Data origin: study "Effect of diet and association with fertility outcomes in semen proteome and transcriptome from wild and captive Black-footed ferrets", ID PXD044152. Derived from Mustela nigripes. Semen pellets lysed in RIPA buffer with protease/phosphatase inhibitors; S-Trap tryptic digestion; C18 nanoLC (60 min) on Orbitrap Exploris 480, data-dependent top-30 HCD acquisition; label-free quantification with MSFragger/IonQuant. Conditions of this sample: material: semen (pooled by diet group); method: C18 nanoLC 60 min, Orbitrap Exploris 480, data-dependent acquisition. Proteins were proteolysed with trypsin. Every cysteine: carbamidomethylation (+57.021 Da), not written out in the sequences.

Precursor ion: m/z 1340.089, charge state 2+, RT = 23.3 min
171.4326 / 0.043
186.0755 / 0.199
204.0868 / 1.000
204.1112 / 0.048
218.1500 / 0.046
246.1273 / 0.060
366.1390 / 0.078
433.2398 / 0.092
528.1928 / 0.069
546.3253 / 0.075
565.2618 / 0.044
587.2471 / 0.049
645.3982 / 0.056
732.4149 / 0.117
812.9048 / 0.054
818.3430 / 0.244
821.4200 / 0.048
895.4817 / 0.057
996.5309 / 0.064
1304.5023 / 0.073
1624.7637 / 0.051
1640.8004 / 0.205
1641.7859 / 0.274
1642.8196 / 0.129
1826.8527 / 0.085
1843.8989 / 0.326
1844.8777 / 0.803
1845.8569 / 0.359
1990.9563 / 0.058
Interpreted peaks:
186.0755  ox HexNAc-H2O
204.0868  ox HexNAc
218.1500  y2
246.1273  a2
366.1390  ox HexHexNAc
433.2398  y4
528.1928  ox Hex2HexNAc
546.3253  y5
645.3982  y6
732.4149  y7
895.4817  y8
996.5309  y9
1640.8004  Y0
1843.8989  Y1
Sequence: CLQNETYSVLSQAK with an N-glycan of about 1038 Da, composition not settled (0.90)
Precursor neutral mass: 2678.163 Da